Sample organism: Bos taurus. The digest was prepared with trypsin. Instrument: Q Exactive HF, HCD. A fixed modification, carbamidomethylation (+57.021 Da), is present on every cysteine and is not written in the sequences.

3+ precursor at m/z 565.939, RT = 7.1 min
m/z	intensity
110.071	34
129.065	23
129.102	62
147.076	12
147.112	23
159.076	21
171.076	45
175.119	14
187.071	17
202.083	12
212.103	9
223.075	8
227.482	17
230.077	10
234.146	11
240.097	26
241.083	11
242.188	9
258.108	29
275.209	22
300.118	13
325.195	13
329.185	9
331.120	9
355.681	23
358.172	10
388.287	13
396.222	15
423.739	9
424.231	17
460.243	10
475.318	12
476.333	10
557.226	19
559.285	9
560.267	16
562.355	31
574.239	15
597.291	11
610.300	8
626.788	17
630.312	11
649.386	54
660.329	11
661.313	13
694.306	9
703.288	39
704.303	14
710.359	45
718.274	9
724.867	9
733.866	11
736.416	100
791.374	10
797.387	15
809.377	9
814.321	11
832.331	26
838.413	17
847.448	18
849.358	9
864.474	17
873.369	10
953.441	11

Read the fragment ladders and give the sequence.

The precursor at m/z 565.939 with charge 3+ has a neutral mass of 1694.795 Da.

We read the y series from the C-terminus, starting from water plus a proton (19.018):
y1 147.112: +128.094 = K
y2 275.209: +128.097 = K
y3 388.287: +113.078 = L/I
y4 475.318: +87.031 = S
y5 562.355: +87.037 = S
y6 649.386: +87.031 = S
y7 736.416: +87.030 = S
y8 864.474: +128.058 = Q
From the last y ion to the intact peptide (MH+): 831.33 = a stretch of undetermined residues

The b ladder begins at 1.007 (a proton) and is read from the N-terminus:
b2 230.077: +229.070 = perhaps D + N (order unknown)
b3 358.172: +128.095 = K
b5 574.239: +216.067 = perhaps D + T, or E + S (order unknown)
b6 703.288: +129.049 = E
b7 832.331: +129.043 = E

These singly charged ions give only part of the sequence: [gap 229.070]K[gap 216.067]EEQSSSSLKK. Leu and Ile weigh the same, so both are written L.

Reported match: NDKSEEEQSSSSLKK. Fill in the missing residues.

ND accounts for the 229.070 gap (calc. 229.070).
SE accounts for the 216.067 gap (calc. 216.075).
Whole peptide: calculated 1694.796 Da, measured 1694.795.

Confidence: high, 99%
Peak assignments: {"y1-H2O": 129.102, "y1": 147.112, "b3-NH3(2+)": 171.076, "a2": 202.083, "b2": 230.077, "internal-EQ-H2O": 240.097, "internal-EQ": 258.108, "y2": 275.209, "y6(2+)": 325.195, "b3": 358.172, "y3": 388.287, "y8-H2O(2+)": 423.739, "y8-NH3(2+)": 424.231, "y4": 475.318, "b5-NH3": 557.226, "precursor-NH3(3+)": 560.267, "y5": 562.355, "b5": 574.239, "y6": 649.386, "y12-NH3(2+)": 661.313, "b6": 703.288, "y13-H2O(2+)": 724.867, "y13(2+)": 733.866, "y7": 736.416, "y14(2+)": 791.374, "b7-H2O": 814.321, "b7": 832.331, "y8-NH3": 847.448, "y8": 864.474}